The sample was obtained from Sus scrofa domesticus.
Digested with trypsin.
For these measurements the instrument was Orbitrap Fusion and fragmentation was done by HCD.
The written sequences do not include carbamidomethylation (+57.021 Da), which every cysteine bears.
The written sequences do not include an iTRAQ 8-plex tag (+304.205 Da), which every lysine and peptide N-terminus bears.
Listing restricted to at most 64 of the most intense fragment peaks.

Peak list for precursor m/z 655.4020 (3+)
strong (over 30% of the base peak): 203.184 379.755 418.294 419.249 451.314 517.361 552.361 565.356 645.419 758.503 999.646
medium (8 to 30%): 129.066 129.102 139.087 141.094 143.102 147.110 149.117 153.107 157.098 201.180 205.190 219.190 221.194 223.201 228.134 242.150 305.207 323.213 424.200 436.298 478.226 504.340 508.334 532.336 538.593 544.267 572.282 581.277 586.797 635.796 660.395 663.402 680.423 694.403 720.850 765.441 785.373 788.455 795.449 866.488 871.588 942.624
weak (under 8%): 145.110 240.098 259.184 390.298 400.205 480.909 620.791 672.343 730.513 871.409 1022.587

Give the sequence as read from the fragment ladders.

Converting the precursor at m/z 655.4020 (3+) to neutral mass gives 1963.184 Da.

y series from the C-terminal end, starting value H2O + H+ (19.018):
y1 451.314: +432.296 = K(+304.21)
y2 552.361: +101.047 = T
y3 680.423: +128.062 = Q
y4 795.449: +115.026 = D
y5 866.488: +71.039 = A
y? 1022.587: +156.099 = a gap that may be R, or G + V (this step gives no order)
Last y ion to MH+: 941.60 = an open gap

b ladder from the N-terminus, baseline proton = 1.007:
b1 418.294: +417.287 = L/I with the terminal +304.21
b2 517.361: +99.067 = V
b3 645.419: +128.058 = Q
b4 758.503: +113.084 = L/I
b5 871.588: +113.085 = L/I
b6 942.624: +71.036 = A
b7 999.646: +57.022 = G

From b 999.646, y 866.488 and the neutral mass: 99.06 = V

The matched peptide reads IVQLLAGVADQTK and has a calculated mass of 1963.193 Da. The mass differences alone cannot distinguish L from I.

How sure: confident, 99%
Peak assignments:
451.314 y1
552.361 y2
680.423 y3
795.449 y4
866.488 y5
1022.587 y7
660.395 y10²⁺
418.294 b1
517.361 b2
645.419 b3
758.503 b4
871.588 b5
942.624 b6
999.646 b7
663.402 y3-NH3
765.441 y12-NH3²⁺
390.298 a1
730.513 a4
228.134 internal AGV
242.150 internal LAG